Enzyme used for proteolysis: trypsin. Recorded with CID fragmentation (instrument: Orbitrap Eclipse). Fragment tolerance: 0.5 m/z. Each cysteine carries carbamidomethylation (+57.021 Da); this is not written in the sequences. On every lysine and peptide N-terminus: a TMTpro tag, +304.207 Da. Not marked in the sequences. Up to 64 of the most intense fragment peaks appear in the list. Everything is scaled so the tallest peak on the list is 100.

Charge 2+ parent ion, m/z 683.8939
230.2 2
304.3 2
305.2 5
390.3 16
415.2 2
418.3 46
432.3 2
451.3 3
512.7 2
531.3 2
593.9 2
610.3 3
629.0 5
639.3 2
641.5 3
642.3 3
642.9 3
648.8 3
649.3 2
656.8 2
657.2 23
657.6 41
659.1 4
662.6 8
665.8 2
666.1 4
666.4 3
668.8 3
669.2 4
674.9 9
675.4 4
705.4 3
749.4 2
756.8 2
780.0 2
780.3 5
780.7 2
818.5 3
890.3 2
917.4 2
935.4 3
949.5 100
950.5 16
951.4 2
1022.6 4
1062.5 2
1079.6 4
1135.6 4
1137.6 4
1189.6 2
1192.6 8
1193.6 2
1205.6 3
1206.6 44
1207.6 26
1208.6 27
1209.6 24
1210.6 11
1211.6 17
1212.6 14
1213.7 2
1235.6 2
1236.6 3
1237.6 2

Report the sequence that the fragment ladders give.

For precursor m/z 683.8939 and charge 2+: neutral mass 1365.773 Da.

b-ion ladder, read starting at the N-terminus, from a single proton (1.007):
b1 418.3: +417.3 = L/I with the terminal +304.21
b3 662.6: +244.3 = a gap consistent with D + E, or F + P, or L/I + M, or M(+15.99) + P
b4 749.4: +86.8 = S
b5 935.4: +186.0 = W
b6 1022.6: +87.2 = S
b7 1079.6: +57.0 = G
b8 1192.6: +113.0 = L/I
Beyond the last b ion, up to the whole peptide (MH+, less water): 156.2 = R

Sequence with mass gaps: L(244.3 Da)SWSGLR. L stands for leucine or isoleucine, which have the same mass.

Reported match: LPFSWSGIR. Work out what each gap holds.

244.3 = PF (calculated 244.121)
The whole peptide comes to 1365.773 Da, against 1365.773 measured.

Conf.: 99%
Interpreted peaks:
y6	705.4
y8	949.5
b1	418.3
b3	662.6
b4	749.4
b5	935.4
b6	1022.6
b7	1079.6
b8	1192.6
a1	390.3
p-H2O 2+	674.9
y8 13C	950.5
b8 13C	1193.6